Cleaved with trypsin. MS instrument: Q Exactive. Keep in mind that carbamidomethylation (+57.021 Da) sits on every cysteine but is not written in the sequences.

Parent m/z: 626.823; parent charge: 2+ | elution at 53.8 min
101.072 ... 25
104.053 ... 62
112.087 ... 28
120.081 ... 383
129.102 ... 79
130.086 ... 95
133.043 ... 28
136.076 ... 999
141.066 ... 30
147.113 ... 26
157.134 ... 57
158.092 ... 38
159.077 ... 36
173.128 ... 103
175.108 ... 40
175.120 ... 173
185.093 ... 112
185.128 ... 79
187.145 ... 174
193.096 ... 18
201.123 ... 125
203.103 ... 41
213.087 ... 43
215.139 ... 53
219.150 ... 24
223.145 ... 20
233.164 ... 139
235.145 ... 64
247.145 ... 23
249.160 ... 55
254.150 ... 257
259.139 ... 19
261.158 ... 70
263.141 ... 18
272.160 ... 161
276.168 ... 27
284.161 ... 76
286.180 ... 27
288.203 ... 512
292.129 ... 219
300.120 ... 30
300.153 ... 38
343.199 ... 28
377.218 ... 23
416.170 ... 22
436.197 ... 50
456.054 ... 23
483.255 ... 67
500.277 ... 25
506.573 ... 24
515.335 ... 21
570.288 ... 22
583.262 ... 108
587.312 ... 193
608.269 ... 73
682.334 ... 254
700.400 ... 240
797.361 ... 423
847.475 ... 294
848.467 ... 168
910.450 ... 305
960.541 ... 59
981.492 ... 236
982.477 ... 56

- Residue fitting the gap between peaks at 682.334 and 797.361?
  The separation is 115.027, consistent with aspartate (D) at residue mass 115.027.

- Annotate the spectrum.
  y(1) +R = 175.12, y(2) +T = 276.17, y(3) +C = 436.20, y(4) +F = 583.26, y(5) +V = 682.33, y(6) +D = 797.36, y(7) +L = 910.45, y(8) +A = 981.49, b(2) +AS = 159.08, b(3) +L = 272.16, b(4) +A = 343.20, y(1)-NH3 = 158.09, y(2)-NH3 = 259.14, b(2)-H2O = 141.07, b(3)-H2O = 254.15, R-NH3 immonium = 112.09, F immonium = 120.08, C(cam) immonium = 133.04

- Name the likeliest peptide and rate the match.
  ASLALDVFCTR (firm)

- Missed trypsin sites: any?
  Zero.

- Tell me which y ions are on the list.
  y1, y2, y3, y4, y5, y6, y7 and y8.

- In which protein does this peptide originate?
  Acetate kinase (ackA, S5ZP21, Treponema pedis), residues 298 to 308.

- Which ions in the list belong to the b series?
  b2, b3 and b4.